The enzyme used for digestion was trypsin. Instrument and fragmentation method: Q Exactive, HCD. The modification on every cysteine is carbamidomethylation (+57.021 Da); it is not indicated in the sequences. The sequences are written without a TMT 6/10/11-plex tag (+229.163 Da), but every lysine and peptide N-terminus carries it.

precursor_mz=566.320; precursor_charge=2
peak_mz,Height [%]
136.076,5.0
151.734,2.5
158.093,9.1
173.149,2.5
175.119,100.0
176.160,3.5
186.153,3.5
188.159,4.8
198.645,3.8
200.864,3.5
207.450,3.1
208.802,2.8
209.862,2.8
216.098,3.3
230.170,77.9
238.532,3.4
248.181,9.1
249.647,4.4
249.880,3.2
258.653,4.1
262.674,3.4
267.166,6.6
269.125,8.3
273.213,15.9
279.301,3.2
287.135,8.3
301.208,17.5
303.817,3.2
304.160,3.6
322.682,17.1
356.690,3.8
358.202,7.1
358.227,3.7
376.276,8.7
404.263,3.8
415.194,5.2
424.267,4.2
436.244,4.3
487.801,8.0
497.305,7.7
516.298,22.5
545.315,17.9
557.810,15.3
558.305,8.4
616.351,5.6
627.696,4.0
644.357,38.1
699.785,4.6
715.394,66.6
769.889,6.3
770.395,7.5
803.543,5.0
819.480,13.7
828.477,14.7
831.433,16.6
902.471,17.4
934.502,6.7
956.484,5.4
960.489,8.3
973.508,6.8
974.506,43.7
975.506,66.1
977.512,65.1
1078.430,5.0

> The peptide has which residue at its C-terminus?
It is arginine (R).

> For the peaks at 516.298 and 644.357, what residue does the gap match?
A difference of 128.059 is observed; it matches glutamine (Q), residue mass 128.059.

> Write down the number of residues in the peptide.
Peptide length = 8 residues.

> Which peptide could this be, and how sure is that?
1) ASQQAIER, probability 0.98

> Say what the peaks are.
| m/z | ion |
|---|---|
| 175.119 | y1 +R |
| 304.160 | y2 +E |
| 831.433 | y7 |
| 301.208 | b1 +A |
| 516.298 | b3 +SQ |
| 644.357 | b4 +Q |
| 715.394 | b5 +A |
| 828.477 | b6 +I |
| 158.093 | y1-NH3 |
| 287.135 | y2-NH3 |
| 273.213 | a1 |
| 557.810 | prec-NH3^2 |
| 415.194 | int. SQQA |
| 230.170 | intact tag |

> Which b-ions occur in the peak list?
b1, b3, b4, b5 and b6.

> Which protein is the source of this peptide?
Disks large homolog 5 (DLG5, Q8TDM6), residues 1774 to 1781.